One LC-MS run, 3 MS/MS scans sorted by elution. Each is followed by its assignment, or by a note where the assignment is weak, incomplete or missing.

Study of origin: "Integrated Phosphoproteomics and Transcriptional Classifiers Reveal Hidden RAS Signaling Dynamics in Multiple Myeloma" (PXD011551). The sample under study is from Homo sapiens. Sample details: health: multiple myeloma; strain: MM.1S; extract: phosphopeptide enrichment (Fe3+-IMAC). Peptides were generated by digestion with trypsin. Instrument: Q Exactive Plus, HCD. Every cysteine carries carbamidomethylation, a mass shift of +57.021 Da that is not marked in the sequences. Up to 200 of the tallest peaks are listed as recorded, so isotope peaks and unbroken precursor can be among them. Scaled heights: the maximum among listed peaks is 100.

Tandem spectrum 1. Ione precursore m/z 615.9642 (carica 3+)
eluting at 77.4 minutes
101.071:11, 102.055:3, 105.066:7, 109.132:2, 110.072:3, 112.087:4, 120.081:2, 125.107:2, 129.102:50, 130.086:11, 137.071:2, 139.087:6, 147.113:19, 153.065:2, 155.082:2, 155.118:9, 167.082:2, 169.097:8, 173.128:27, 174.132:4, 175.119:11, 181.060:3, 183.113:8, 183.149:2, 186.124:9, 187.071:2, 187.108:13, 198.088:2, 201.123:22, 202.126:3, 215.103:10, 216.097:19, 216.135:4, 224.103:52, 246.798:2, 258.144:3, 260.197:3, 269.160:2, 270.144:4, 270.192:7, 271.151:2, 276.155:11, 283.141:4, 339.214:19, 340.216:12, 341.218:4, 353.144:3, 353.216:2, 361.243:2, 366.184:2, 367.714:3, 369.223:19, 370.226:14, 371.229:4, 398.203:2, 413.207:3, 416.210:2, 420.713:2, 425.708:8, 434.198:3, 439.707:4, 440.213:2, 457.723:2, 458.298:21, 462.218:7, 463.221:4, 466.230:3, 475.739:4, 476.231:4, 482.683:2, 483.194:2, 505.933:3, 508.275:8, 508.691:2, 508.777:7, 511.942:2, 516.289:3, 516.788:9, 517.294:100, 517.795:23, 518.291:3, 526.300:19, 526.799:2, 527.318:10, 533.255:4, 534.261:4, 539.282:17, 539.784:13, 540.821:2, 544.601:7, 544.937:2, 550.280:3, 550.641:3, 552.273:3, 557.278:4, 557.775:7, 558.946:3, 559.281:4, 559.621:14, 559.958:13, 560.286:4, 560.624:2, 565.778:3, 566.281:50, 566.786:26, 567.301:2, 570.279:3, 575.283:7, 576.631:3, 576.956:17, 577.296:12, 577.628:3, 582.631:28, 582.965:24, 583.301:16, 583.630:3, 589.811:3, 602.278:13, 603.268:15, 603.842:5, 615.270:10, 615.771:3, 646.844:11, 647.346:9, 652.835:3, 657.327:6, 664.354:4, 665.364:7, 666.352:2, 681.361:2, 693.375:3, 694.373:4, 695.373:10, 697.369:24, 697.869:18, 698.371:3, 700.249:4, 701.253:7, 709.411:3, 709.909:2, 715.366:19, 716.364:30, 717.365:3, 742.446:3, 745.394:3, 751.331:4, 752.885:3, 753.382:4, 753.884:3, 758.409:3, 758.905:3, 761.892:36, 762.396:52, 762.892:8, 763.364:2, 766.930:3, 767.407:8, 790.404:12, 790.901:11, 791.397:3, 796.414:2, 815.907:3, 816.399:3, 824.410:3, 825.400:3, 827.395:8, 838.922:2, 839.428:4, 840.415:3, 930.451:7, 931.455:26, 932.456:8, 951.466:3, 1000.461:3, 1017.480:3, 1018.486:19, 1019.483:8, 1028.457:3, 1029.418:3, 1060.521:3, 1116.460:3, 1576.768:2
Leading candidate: VDGKTS(+79.97)PIQSKS(+79.97)PTLK (50%) / VDGKT(+79.97)SPIQSKS(+79.97)PTLK (35%)
The doubt is over which residue is modified.
Observed mass: 1844.871 Da
Labelled peaks for the first candidate: 129.102 is y1-H2O, 458.298 is y4, 147.113 is y1, 187.108 is a2, 130.086 is y1-NH3, 101.071 is imm Q, 215.103 is b2, 527.318 is y5-H3PO4, 767.407 is y14-H3PO4(2+), 544.601 is y14(3+), 753.382 is y6, 475.739 is y8-H2O(2+), 439.707 is b8(2+), 476.231 is y8-NH3(2+), 816.399 is y14(2+), 951.466 is y8-NH3, 260.197 is y2, 742.446 is y7-H3PO4, 589.811 is y10(2+), 840.415 is y7, 570.279 is b6-H3PO4, 420.713 is y7(2+), 544.937 is y14(3+) isotope, 540.821 is y10-H3PO4(2+), 361.243 is y3

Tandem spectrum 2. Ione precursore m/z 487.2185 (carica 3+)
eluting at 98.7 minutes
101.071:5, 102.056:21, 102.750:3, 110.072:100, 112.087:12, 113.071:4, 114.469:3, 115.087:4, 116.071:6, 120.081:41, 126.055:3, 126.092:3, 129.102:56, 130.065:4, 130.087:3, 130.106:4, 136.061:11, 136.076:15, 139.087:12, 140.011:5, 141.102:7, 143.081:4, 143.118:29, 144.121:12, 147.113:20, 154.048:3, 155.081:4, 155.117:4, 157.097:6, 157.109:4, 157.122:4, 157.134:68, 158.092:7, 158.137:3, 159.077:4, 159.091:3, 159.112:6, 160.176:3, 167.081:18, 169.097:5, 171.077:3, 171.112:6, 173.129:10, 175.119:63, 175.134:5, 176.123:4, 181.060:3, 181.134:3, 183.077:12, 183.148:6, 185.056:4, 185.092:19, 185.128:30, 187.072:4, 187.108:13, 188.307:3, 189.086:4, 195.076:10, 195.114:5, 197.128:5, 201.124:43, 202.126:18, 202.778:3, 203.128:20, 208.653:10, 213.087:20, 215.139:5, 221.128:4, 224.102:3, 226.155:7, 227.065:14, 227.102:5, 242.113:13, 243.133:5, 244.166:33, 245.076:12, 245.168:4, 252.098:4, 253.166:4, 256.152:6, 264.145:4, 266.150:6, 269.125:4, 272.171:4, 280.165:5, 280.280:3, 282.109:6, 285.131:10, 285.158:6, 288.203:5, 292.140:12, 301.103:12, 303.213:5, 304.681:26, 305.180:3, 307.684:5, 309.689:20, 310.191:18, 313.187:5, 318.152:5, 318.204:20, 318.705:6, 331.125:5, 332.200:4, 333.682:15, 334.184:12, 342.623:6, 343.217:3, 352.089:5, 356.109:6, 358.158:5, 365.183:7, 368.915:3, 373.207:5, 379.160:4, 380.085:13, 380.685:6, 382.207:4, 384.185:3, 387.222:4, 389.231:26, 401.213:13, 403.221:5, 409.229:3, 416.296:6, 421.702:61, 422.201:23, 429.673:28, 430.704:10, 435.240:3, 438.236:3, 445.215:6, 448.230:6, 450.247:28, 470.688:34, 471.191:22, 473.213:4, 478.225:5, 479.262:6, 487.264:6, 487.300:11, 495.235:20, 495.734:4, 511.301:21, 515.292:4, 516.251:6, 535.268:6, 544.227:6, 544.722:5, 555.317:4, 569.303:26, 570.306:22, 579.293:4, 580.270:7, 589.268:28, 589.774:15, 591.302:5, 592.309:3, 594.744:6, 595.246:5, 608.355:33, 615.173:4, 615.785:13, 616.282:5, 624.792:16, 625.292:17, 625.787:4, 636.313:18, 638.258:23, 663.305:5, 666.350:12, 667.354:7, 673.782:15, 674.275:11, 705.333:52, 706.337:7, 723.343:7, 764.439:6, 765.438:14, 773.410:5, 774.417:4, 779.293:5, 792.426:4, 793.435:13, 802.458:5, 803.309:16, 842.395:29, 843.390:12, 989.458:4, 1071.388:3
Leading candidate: LASTFHS(+79.97)TSCLR (95%)
Modified residues: phosphorylation on S7
Chemical formula: C58H95N18O22PS
Theoretical neutral mass: 1458.6327 Da
Precursor error: +0.7 ppm
Backbone bonds with an ion: 11 of 11
Observed mass: 1458.634 Da
Labelled peaks: 110.072 is imm H, 157.134 is a2, 175.119 is y1, 421.702 is y7-H3PO4(2+), 705.333 is y6-H3PO4, 120.081 is imm F, 470.688 is y7(2+), 244.166 is a3, 185.128 is b2, 842.395 is y7-H3PO4, 589.268 is y10-H3PO4(2+), 422.201 is y7-H3PO4(2+) isotope, 638.258 is y10(2+), 471.191 is y7(2+) isotope, 495.235 is y8-H3PO4(2+), 636.313 is y5, 625.292 is y11-H3PO4(2+) isotope, 624.792 is y11-H3PO4(2+), 803.309 is y6, 589.774 is y10-H3PO4(2+) isotope, 673.782 is y11(2+), 112.087 is imm R-NH3, 158.092 is y1-NH3, 706.337 is y6-H3PO4 isotope, 535.268 is y4, 594.744 is y9(2+), 544.227 is y8(2+), 448.230 is y3, 288.203 is y2, 373.207 is b4, 595.246 is y9(2+) isotope, 157.109 is y1-H2O, 989.458 is y8-H3PO4, 176.123 is y1 isotope, 473.213 is internal STFH, 245.168 is a3 isotope, 189.086 is internal ST, 159.077 is internal AS, 495.734 is y8-H3PO4(2+) isotope, 171.077 is internal ST-H2O, 158.137 is a2 isotope

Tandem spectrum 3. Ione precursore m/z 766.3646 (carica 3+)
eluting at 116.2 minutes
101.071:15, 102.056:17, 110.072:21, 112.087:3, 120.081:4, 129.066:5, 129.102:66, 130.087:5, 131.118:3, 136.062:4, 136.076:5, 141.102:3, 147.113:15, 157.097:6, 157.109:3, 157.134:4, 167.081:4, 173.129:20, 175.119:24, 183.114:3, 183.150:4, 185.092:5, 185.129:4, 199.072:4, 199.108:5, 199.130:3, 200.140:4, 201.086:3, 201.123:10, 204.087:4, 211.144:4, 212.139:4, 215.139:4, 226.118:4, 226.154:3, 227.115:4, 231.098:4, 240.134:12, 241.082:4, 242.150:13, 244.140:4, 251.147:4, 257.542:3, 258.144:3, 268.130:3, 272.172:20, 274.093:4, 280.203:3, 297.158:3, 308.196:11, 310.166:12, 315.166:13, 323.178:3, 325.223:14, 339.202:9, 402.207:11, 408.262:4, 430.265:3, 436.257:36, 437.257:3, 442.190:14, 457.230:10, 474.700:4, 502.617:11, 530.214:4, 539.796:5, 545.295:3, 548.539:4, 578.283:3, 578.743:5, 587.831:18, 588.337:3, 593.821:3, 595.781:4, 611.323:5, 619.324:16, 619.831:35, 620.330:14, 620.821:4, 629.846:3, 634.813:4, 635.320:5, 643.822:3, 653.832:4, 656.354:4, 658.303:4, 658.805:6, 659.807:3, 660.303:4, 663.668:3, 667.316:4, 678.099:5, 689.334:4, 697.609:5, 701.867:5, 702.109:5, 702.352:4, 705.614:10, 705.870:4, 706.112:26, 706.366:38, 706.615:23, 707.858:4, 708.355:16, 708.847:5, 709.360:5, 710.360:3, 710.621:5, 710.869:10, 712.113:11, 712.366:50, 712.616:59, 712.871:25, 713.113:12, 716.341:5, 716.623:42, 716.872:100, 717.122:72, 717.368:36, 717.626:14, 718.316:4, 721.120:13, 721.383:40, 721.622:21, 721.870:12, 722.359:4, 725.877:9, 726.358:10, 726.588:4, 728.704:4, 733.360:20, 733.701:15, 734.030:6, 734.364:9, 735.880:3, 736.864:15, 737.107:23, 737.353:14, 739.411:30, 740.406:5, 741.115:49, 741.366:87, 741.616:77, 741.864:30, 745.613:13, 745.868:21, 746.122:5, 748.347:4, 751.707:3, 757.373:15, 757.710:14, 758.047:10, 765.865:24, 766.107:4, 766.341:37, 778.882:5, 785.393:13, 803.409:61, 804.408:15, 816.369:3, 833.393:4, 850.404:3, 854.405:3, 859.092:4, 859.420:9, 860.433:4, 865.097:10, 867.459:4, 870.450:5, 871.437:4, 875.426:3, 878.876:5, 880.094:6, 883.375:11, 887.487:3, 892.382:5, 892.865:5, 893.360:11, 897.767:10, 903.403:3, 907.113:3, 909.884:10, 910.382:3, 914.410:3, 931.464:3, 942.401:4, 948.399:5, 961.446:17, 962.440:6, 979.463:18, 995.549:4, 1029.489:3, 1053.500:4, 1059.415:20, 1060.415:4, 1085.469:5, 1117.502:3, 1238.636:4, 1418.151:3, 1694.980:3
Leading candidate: LQQQHS(+79.97)EQPPLQPSPVM(+15.99)TR (99%)
Modified residues: phosphorylation on S6 and oxidation on M17
Chemical formula: C94H154N29O34PS
Theoretical neutral mass: 2296.0671 Da
Precursor error: +2.1 ppm
Backbone bonds with an ion: 8 of 18
Observed mass: 2296.072 Da
Labelled peaks: 803.409 is y7, 619.831 is y11(2+), 739.411 is y7-CH4SO, 175.119 is y1, 110.072 is imm H, 587.831 is y11-CH4SO(2+), 961.446 is b8-H3PO4, 102.056 is imm E, 619.324 is y5, 101.071 is imm Q, 804.408 is y7 isotope, 620.330 is y11(2+) isotope, 785.393 is y7-H2O, 242.150 is b2, 310.166 is y5(2+), 402.207 is y7(2+), 457.230 is y8-H2O(2+), 578.743 is b9(2+), 635.320 is b5, 611.323 is y11-NH3(2+), 833.393 is b7-H3PO4, 689.334 is y6-NH3, 530.214 is b8(2+), 112.087 is imm R-NH3, 931.464 is y8, 578.283 is b10-H3PO4(2+), 157.109 is y1-H2O, 588.337 is y11-CH4SO(2+) isotope